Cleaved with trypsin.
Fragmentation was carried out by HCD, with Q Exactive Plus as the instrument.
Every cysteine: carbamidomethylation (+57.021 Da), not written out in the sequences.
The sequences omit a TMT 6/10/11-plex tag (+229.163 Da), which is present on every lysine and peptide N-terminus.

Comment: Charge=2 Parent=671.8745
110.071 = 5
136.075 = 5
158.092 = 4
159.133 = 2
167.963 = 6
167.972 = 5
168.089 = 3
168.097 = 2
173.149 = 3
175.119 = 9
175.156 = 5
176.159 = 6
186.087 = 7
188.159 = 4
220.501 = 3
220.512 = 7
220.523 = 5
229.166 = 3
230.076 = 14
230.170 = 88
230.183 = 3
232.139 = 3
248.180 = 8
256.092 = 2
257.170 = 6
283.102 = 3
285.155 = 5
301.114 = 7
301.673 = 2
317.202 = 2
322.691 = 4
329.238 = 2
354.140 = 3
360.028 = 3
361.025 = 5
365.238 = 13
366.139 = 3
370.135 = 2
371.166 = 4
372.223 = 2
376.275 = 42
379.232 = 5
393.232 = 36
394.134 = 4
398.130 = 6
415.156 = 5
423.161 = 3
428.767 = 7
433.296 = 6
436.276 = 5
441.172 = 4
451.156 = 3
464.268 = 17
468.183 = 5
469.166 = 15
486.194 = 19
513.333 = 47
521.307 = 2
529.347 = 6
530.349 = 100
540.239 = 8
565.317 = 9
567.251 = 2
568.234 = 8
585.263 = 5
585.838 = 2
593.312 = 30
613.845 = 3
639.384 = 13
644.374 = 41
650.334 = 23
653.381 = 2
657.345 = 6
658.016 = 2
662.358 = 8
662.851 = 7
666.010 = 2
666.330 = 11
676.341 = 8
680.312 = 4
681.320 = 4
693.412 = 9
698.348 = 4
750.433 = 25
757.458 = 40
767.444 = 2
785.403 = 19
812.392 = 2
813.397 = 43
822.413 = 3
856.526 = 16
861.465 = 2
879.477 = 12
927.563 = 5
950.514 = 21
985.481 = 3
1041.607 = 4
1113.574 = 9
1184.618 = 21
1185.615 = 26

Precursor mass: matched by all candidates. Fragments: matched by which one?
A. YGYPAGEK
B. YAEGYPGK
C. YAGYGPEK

Best fit: B
Match counts for b and y ions: 3 for A, 12 for B and 5 for C.

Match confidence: near certain
Peak labels:
m/z 136.075: Y immonium
m/z 230.170: intact tag
m/z 365.238: a1
m/z 376.275: y1
m/z 393.232: b1
m/z 433.296: y2
m/z 436.276: a2
m/z 464.268: b2
m/z 530.349: y3
m/z 565.317: a3
m/z 593.312: b3
m/z 650.334: b4
m/z 693.412: y4
m/z 750.433: y5
m/z 785.403: a5
m/z 813.397: b5
m/z 861.465: y6-H2O
m/z 879.477: y6
m/z 950.514: y7